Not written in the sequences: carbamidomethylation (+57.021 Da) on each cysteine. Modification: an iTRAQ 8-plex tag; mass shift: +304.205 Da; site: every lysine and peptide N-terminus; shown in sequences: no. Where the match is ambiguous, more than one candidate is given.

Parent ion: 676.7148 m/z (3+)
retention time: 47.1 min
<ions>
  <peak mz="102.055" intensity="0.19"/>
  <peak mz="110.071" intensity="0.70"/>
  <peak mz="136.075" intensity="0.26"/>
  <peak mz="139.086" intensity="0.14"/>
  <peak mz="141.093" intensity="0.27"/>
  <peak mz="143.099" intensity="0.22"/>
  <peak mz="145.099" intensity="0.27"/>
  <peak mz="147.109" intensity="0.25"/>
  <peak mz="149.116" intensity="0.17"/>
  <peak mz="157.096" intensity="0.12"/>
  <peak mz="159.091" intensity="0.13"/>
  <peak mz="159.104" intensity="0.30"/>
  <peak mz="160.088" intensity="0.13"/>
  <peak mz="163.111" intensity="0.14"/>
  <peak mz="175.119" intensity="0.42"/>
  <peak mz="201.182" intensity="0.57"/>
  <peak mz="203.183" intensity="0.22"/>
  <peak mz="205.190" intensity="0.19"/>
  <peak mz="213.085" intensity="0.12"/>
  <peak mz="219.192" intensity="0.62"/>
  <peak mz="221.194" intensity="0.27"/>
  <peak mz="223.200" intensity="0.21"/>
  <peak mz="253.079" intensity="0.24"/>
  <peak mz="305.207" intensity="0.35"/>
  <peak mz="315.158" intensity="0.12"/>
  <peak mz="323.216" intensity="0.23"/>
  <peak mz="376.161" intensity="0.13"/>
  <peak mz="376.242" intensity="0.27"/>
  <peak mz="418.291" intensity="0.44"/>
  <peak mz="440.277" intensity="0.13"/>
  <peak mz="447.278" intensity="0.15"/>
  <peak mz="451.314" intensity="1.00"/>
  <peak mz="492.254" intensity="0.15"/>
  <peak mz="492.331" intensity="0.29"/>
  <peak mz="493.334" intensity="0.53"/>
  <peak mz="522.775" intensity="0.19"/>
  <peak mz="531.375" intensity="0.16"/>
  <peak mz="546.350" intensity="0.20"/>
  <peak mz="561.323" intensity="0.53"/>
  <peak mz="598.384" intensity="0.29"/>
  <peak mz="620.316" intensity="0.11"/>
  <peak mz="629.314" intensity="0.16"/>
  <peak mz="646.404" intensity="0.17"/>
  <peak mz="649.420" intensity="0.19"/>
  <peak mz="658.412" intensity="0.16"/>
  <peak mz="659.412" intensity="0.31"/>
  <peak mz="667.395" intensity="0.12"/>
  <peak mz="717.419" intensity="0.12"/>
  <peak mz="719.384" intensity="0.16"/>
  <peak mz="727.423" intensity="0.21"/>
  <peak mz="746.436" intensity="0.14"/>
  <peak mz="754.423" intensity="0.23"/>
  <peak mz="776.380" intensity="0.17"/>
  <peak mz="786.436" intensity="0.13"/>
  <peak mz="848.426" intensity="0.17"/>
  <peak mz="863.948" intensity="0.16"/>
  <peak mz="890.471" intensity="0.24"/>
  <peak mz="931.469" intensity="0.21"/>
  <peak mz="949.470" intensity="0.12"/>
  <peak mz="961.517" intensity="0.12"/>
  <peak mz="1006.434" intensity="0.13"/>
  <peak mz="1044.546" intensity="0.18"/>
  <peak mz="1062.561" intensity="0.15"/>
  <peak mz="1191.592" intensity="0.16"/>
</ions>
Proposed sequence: DEAVETILVSSEK [confident, 99%]
Elemental formula: C74[13C]14H150N20[15N]2O31
Monoisotopic mass: 2027.1248 Da
Explained intensity: 17%
Cleavages seen: 8 of 12
Peak labels:
102.055  immonium E
451.314  y1
620.316  b3
667.395  y3
719.384  b4
754.423  y4
848.426  b5
931.469  b6-H2O
949.470  b6
1044.546  b7-H2O
1062.561  b7

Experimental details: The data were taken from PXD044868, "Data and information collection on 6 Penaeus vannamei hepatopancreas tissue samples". Source species: Penaeus vannamei. Sample details: material: hepatopancreas; treatment: white spot syndrome virus infection; time: 12 h post infection. The proteins had been digested by trypsin. The spectra were recorded on Q Exactive HF.